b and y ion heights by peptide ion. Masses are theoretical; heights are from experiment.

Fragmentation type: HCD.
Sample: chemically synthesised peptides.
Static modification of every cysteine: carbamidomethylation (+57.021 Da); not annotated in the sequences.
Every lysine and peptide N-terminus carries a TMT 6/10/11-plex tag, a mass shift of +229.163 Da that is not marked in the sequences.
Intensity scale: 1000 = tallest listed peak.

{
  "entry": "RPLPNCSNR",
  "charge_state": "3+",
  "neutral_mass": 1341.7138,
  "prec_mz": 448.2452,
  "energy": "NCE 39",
  "mz": [175.119, 193.639, 242.166, 289.162, 298.708, 347.234, 374.164, 376.194, 404.256, 484.271, 536.225, 584.808, 650.267, 747.320, 807.504, 957.457],
  "RelativeIntensity": [1000, 186, 114, 86, 214, 100, 214, 200, 414, 171, 443, 286, 486, 814, 86, 314],
  "ion": ["y1", "b1 2+", "b2 2+", "y2", "b3 2+", "b4 2+", "y6 2+", "y3", "b5 2+", "b6 2+", "y4", "b8 2+", "y5", "y6", "b5", "y8"]
}

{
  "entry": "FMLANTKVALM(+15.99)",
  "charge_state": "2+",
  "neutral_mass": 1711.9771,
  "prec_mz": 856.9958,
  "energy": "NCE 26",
  "mz": [166.053, 279.137, 350.174, 377.239, 449.243, 508.279, 621.363, 632.878, 682.412, 692.400, 774.473, 806.443, 1021.591, 1092.628, 1205.713, 1336.753],
  "RelativeIntensity": [100, 70, 20, 110, 20, 100, 110, 150, 390, 100, 1000, 40, 30, 40, 30, 20],
  "ion": ["y1", "y2", "y3", "b1", "y4", "b2", "b3", "b7 2+", "b8 2+", "b4", "b10 2+", "b5", "y7", "y8", "y9", "y10"]
}

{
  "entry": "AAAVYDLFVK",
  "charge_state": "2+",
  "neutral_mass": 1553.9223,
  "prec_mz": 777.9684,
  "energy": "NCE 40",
  "mz": [301.207, 372.244, 376.276, 443.282, 475.344, 542.350, 622.413, 705.413, 735.497, 820.440, 850.524, 933.524, 1013.587, 1080.593],
  "RelativeIntensity": [620, 610, 720, 1000, 350, 600, 290, 60, 300, 780, 90, 230, 130, 100],
  "ion": ["b1", "b2", "y1", "b3", "y2", "b4", "y3", "b5", "y4", "b6", "y5", "b7", "y6", "b8"]
}